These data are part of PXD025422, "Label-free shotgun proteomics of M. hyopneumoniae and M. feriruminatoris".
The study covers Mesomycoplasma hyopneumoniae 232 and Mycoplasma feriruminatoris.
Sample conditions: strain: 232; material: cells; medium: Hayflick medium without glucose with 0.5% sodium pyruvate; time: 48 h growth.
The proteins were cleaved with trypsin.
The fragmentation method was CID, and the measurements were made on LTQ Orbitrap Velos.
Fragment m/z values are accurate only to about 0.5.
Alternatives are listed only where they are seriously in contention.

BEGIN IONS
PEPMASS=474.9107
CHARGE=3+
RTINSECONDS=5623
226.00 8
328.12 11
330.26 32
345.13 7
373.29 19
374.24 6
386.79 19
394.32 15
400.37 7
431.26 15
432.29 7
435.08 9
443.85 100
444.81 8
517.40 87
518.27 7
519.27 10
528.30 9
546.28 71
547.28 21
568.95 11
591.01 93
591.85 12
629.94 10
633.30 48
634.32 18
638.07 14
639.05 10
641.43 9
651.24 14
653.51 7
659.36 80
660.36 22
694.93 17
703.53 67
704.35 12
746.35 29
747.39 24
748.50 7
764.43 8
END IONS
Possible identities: {"QNFFNILDFHK": "99%"}
Intensity explained: 66%
Bonds covered: 7 of 10
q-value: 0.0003
Protein: ATPase dynein-related AAA domain-containing protein (mhp696, Q5ZZL2)
Location: 558-568
Organism: Mesomycoplasma hyopneumoniae
Marked peaks: 226.00 [b2-17] | 330.26 [y5(2+)] | 386.79 [y6(2+)] | 394.32 [y9(3+)] | 431.26 [y3] | 443.85 [y7(2+)] | 517.40 [y8(2+)] | 519.27 [b4-18] | 528.30 [y4-18] | 546.28 [y4] | 547.28 [y4 iso1] | 591.01 [y9(2+)] | 629.94 [b10-18(2+)] | 651.24 [b5] | 659.36 [y5] | 660.36 [y5 iso1] | 746.35 [b6-18] | 764.43 [b6]